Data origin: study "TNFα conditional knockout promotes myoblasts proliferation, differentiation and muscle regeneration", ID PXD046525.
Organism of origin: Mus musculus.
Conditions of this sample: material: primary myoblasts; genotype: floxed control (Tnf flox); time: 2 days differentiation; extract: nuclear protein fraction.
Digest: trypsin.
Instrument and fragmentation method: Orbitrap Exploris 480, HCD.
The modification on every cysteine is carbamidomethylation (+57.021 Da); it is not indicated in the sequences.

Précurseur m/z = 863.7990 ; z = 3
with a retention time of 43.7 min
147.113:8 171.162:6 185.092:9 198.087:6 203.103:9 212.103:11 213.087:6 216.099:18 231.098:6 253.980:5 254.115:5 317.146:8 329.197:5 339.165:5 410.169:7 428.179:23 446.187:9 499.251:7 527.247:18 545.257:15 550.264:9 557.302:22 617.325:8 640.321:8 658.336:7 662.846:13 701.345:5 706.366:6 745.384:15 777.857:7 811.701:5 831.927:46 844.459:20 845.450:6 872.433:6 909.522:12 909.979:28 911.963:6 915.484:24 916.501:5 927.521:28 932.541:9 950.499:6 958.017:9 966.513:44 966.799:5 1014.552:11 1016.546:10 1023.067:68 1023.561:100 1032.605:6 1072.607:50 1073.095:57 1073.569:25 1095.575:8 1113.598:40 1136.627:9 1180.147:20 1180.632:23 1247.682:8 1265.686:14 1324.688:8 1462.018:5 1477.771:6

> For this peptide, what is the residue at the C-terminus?
Lysine, written K.

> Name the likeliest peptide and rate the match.
- ETSQVILRPGPSPNPTAVQNENLK	90%

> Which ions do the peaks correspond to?
147.113 [y1]; 185.092 [int. PS]; 198.087 [int. SQ-H2O]; 203.103 [a2]; 212.103 [int. PN]; 213.087 [b2-H2O]; 216.099 [int. SQ]; 231.098 [b2]; 317.146 [int. TSQ]; 339.165 [int. PGPS]; 428.179 [b4-H2O]; 446.187 [b4]; 527.247 [b5-H2O]; 545.257 [b5]; 550.264 [int. PGPSPN]; 557.302 [y10++]; 617.325 [y5]; 640.321 [b6-H2O]; 658.336 [b6]; 662.846 [y12++]; 706.366 [y13++]; 745.384 [y6]; 831.927 [y16++]; 844.459 [y7]; 909.522 [b8-H2O]; 909.979 [y17++]; 915.484 [y8]; 927.521 [b8]; 958.017 [y18-NH3++]; 966.513 [y18++]; 1014.552 [y19-NH3++]; 1016.546 [y9]; 1023.067 [y19++]; 1023.561 [y19++ M+1]; 1072.607 [y20++]; 1095.575 [y10-H2O]; 1113.598 [y10]; 1136.627 [y21++]; 1180.147 [y22++]; 1247.682 [b12-H2O]; 1265.686 [b12]; 1324.688 [y12]

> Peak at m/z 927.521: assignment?
m/z 927.521 is labelled b8, which refers to the first 8 residues (ETSQVILR), charge 1+.

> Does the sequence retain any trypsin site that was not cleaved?
Missed sites: 0.